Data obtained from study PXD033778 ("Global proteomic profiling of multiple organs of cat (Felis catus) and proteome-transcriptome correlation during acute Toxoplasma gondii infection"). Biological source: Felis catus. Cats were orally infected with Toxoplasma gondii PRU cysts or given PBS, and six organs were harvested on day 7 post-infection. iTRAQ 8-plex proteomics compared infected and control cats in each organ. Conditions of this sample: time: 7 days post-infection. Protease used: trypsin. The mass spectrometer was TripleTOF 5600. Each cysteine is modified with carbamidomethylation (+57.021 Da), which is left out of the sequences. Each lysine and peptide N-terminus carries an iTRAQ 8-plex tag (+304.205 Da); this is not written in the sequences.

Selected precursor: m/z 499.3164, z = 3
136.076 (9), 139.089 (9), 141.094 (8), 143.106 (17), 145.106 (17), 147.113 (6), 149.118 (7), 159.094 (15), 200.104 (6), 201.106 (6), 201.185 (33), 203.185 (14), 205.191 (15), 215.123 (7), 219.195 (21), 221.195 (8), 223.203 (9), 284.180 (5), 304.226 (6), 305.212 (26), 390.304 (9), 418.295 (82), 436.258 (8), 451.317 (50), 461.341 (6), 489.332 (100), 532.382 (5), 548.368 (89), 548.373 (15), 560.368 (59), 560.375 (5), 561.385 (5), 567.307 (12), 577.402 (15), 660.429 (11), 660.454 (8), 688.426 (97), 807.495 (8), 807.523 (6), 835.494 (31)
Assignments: y1+ +K at 451.317 | y2+ +P at 548.373 | b1+ +L at 418.295 | b2+ +A at 489.332 | b3+ +A at 560.368 | b4+ +Q at 688.426 | b5+ +F at 835.494 | a1+ at 390.304 | a2+ at 461.341 | a4+ at 660.429 | a5+ at 807.495 | AQ internal at 200.104 | tag ion at 305.212
Potential peptides: {"LAAQFIPK": "99%"}
Elemental formula: C57[13C]14H118N16[15N]2O16 | Calculated monoisotopic mass: 1494.9384 Da | Error: -7.3 ppm | Share of listed intensity explained: 58% | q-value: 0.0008 | Taxon: Felis catus | Observed mass: 1494.927 Da | Residues whose order the peaks leave open: none